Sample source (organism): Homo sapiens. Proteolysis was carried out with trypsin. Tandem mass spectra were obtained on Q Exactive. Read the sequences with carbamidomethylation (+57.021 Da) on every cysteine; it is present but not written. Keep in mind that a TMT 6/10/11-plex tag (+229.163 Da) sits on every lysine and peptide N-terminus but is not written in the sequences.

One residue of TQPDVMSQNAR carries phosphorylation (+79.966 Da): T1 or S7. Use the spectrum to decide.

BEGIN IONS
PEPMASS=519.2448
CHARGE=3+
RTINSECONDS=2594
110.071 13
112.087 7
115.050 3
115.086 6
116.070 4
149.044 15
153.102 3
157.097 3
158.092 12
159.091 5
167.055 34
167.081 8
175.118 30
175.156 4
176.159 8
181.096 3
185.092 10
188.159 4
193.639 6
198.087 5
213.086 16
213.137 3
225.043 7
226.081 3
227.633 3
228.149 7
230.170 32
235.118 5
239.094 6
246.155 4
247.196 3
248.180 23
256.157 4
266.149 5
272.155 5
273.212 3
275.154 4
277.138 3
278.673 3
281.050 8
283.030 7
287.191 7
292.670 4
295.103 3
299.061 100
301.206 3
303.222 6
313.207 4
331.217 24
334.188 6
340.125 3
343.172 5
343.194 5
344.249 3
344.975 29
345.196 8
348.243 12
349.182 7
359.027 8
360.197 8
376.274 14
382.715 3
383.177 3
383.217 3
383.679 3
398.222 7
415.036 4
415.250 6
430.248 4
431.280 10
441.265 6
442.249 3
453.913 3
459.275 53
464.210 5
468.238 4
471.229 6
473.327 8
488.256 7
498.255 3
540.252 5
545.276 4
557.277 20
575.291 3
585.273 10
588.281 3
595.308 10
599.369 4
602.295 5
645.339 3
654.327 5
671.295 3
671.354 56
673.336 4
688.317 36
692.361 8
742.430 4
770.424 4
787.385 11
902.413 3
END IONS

The modification resides on S7; written in full, TQPDVMS[Phospho]QNAR. Compatible with b1 at 331.217, b2 at 459.275 and b4 at 671.354: S7. Not compatible: T1.

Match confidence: 99%
Peak labels: imm. R-NH3 = 112.087, y1-NH3 = 158.092, y1 = 175.118, cleaved tag = 230.170, y2 = 246.155, a1 = 303.222, b1 = 331.217, y3-NH3 = 343.172, y3 = 360.197, a2 = 431.280, b2-H2O = 441.265, b2-NH3 = 442.249, b2 = 459.275, y4-NH3 = 471.229, y4 = 488.256, y5-H3PO4 = 557.277, b4-NH3 = 654.327, b4 = 671.354, y6-H3PO4 = 688.317, a5 = 742.430, b5 = 770.424, y7-H3PO4 = 787.385, y8-H3PO4 = 902.413